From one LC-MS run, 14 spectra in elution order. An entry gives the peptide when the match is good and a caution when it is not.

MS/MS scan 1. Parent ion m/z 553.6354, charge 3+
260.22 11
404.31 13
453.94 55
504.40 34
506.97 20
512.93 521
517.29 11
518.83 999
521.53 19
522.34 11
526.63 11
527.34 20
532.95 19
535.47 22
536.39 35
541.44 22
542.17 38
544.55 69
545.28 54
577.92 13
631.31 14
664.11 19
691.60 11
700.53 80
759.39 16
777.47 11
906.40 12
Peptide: no peptide assigned

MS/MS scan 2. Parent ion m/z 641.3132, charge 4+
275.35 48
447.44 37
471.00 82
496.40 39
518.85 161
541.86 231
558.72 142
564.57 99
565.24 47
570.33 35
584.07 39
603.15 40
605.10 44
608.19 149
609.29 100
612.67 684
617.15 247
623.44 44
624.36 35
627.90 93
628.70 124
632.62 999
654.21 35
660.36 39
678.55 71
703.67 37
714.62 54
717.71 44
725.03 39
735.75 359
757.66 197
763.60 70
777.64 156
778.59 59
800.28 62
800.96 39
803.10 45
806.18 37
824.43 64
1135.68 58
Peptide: no confident match

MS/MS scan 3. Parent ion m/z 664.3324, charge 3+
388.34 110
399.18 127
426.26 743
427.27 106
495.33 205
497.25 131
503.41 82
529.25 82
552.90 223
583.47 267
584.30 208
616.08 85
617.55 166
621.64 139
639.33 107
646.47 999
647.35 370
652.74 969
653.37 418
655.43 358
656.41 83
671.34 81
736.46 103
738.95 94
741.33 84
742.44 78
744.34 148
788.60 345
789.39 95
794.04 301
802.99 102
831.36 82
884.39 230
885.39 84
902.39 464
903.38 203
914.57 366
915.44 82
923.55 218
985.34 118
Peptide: unknown

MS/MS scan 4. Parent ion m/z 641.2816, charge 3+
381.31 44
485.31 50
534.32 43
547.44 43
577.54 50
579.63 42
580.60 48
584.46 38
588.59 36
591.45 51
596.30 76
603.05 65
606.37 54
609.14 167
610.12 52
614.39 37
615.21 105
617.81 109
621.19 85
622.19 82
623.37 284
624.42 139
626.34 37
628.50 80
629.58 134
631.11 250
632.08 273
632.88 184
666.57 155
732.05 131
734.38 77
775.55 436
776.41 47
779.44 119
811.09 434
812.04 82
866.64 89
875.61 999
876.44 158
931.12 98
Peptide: ATEASMAGEEGEEEEKPK, probability 90%
Modifications: none; Molecular formula: C77H124N20O35S; Precursor error: -1.5 ppm; Backbone bonds with an ion: 7 of 17; Order not shown by the fragments: G8-K18
Explained peaks: y17+++ 617.81 | y11++ 631.11 | y12++ 666.57 | y13++ 732.05 | y14++ 775.55 | y15++ 811.09 | y16++ 875.61

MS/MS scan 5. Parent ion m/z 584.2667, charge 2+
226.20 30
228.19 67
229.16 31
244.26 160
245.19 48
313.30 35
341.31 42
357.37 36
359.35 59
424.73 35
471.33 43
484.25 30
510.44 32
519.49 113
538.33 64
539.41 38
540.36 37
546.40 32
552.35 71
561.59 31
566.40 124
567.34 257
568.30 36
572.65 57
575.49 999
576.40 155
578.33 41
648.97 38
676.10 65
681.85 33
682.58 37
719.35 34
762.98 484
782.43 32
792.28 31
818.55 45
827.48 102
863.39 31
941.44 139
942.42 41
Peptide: unknown

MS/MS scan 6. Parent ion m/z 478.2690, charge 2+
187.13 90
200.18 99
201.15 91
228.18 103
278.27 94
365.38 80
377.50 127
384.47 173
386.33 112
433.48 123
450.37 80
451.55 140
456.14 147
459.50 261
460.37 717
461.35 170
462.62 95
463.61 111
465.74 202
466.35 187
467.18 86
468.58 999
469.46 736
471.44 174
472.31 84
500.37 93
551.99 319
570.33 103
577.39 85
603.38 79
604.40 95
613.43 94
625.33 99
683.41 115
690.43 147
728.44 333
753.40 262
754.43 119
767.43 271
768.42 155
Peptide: no reliable match

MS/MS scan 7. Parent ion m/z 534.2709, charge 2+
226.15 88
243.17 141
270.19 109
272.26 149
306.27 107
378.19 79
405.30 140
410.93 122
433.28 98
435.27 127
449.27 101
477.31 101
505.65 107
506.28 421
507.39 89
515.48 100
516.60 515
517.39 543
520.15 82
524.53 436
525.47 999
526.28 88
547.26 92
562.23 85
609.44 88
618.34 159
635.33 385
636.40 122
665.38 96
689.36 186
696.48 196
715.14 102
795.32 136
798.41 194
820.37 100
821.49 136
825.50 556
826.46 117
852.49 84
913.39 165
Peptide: NQESFTLTK, probability 85% or something unlisted, probability 15%
Modifications: none; Molecular formula: C46H74N12O17; Precursor error: -2.1 ppm; Backbone bonds with an ion: 5 of 8; Order not shown by the fragments: F5-L7, T8-K9
Explained peaks: b2-NH3+ 226.15 | b2+ 243.17 | y8++ 477.31 | precursor-H2O++ 525.47 | y5+ 609.44 | b6-H2O+ 689.36 | y6+ 696.48 | b7+ 820.37 | y7+ 825.50 | y7+ 13C 826.46

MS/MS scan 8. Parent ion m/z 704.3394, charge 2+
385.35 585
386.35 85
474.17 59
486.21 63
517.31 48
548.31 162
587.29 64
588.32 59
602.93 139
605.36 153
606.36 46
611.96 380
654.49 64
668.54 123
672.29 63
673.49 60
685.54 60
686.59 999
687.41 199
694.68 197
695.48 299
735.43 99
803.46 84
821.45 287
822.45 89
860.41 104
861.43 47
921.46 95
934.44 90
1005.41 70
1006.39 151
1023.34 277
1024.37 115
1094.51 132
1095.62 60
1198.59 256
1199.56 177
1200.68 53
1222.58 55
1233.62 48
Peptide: unidentified

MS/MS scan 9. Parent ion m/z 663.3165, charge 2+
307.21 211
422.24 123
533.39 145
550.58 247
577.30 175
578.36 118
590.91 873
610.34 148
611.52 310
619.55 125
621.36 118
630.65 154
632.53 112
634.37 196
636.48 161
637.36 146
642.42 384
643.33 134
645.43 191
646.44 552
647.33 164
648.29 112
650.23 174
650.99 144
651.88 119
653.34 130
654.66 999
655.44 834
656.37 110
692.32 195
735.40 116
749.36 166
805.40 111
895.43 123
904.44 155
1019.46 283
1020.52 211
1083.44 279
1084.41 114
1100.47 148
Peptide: no reliable match

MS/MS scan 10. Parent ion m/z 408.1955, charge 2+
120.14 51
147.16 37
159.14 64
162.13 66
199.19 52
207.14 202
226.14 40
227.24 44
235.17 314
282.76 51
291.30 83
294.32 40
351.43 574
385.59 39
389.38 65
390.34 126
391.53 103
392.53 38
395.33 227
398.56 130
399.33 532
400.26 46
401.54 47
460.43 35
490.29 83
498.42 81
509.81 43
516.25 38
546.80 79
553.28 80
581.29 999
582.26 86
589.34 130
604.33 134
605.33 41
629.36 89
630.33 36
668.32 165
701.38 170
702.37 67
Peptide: no confident match

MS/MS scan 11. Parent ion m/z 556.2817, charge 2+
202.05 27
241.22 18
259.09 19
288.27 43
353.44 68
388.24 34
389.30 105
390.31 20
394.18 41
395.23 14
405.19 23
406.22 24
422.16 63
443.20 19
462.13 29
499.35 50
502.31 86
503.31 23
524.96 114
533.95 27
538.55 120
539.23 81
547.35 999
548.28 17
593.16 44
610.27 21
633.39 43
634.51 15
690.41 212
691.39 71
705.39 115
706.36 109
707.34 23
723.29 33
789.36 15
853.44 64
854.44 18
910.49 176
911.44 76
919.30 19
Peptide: no peptide assigned

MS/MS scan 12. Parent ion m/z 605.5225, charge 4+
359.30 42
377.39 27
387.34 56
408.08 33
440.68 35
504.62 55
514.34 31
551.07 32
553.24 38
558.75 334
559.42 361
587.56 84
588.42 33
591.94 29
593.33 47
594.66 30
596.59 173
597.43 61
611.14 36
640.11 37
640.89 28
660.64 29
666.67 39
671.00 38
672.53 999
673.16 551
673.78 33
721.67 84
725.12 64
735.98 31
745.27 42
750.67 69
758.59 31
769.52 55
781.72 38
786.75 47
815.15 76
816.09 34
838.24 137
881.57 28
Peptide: no confident match

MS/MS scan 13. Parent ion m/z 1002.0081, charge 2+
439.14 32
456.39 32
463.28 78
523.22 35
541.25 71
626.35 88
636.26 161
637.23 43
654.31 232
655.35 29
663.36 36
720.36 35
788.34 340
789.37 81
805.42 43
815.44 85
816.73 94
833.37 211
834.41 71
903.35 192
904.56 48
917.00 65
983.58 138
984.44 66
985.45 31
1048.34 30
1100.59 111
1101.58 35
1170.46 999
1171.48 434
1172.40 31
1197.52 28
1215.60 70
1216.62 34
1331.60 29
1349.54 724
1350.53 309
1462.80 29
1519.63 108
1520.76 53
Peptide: no reliable match

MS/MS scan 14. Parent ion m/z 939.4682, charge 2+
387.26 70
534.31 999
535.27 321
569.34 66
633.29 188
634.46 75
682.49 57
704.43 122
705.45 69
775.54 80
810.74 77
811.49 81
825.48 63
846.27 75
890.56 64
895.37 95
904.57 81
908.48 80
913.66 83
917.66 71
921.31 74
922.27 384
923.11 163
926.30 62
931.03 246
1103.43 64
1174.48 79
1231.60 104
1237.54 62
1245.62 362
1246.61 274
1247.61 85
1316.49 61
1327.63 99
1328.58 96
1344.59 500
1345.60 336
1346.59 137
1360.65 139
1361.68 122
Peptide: no peptide assigned

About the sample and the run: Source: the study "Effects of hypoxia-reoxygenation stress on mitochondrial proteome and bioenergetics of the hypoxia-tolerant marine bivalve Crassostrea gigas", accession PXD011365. The biological material was derived from Magallana gigas. The sample: material: gill mitochondria; extract: phosphoprotein-enriched mitochondrial proteins. The proteins were cleaved with trypsin. MS2 fragmentation method: CID. The fragment scans are low resolution (about ±0.5 m/z).